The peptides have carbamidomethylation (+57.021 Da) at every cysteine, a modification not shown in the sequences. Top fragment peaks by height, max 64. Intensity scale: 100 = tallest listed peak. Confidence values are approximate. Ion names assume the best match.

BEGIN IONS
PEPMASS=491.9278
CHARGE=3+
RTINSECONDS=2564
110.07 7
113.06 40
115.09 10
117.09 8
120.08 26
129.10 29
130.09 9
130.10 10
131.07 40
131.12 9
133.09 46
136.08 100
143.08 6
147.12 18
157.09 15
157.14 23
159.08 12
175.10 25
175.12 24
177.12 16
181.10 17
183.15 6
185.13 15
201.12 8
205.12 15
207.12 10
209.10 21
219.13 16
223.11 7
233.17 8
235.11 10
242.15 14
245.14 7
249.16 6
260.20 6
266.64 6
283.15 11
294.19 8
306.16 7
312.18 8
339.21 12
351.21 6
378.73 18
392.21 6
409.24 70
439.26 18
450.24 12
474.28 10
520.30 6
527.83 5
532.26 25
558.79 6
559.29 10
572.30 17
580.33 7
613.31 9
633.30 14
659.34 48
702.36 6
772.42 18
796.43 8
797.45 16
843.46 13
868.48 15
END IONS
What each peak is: y1 +R at 175.12 | y2 +H at 312.18 | y3 +P at 409.24 | y3++ at 205.12 | y4 +Y at 572.30 | y5 +S at 659.34 | y6 +L at 772.42 | y7 +A at 843.46 | b6 at 702.36 | y3-NH3 at 392.21 | y9-H2O++ at 558.79 | y9-NH3++ at 559.29 | b2-H2O at 209.10 | b4-H2O at 450.24 | b5-H2O at 613.31 | int PIQ at 339.21 | Imm-H at 110.07 | Imm-Y at 136.08
Proposed peptides:
* EPIQYALSYPHR (99%)
Modifications: none
Molecular formula: C68H100N18O19
Calculated monoisotopic mass: 1472.7412 Da
Precursor mass error: +13.8 ppm
Share of listed intensity explained: 38%
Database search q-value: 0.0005
Protein match: 1-deoxy-D-xylulose 5-phosphate reductoisomerase (dxr, A0AAW8R814)
Location: 264-275
Organism: Carnobacterium divergens
Observed mass: 1472.762 Da

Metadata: Proteins were subjected to digestion with trypsin. The mass spectrometer used was Q Exactive HF-X, with HCD as the fragmentation method.